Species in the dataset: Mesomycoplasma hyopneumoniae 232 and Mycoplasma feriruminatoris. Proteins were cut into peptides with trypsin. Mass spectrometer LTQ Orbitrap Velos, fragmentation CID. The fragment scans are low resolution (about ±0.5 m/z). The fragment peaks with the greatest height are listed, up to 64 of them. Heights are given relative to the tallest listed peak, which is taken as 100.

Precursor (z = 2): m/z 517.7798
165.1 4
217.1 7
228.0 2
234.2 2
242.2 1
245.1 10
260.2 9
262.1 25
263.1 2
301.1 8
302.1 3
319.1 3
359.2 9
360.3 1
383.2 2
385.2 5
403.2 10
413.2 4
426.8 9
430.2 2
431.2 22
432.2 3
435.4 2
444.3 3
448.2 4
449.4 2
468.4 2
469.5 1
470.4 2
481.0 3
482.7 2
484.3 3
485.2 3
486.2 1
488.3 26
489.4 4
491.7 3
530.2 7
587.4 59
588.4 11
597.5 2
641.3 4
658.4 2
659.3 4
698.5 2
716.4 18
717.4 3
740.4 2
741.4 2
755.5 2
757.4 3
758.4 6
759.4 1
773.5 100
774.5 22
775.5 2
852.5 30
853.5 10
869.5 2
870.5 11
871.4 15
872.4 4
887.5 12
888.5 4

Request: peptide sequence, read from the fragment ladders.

The 2+ precursor ion, m/z 517.7798, has neutral mass 1033.545 Da.

Stepping through the y ions from the C-terminus, beginning from water plus a proton (19.018):
y2 260.2: +241.2 = possibly K/Q + L/I
y3 359.2: +99.0 = V
y4 488.3: +129.1 = E
y5 587.4: +99.1 = V
y6 716.4: +129.0 = E
y7 773.5: +57.1 = G
y8 887.5: +114.0 = N
What remains between the final y ion and the whole peptide (MH+)? 147.1 = F

b series, reading in from the N-terminus, initial value a proton (1.007):
b2 262.1: +261.1 = possibly C(+57.02) + T, or F + N, or M(+15.99) + N
b3 319.1: +57.0 = G
b4 448.2: +129.1 = E

Sequence with mass gaps: FNGEVEV[241.2].

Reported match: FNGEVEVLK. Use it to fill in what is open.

The gap of 241.2 is LK, calculated 241.179.
Calculated mass 1033.544 Da; observed 1033.545 Da.

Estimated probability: 99%
Explained peaks:
a2 234.2
b2-17 245.1
y2 260.2
b2 262.1
b3-18 301.1
b3 319.1
y3 359.2
y3 M+1 360.3
b4-18 430.2
b4-17 431.2
b4-17 M+1 432.2
y8(2+) 444.3
b4 448.2
y4 488.3
y4 M+1 489.4
b5-17 530.2
y5 587.4
y5 M+1 588.4
b6-17 659.3
y6-18 698.5
y6 716.4
y6 M+1 717.4
b7-18 757.4
b7-17 758.4
b7-17 M+1 759.4
y7 773.5
y7 M+1 774.5
y8-17 or b8-18 870.5
b8-17 871.4
b8-17 M+1 872.4
y8 887.5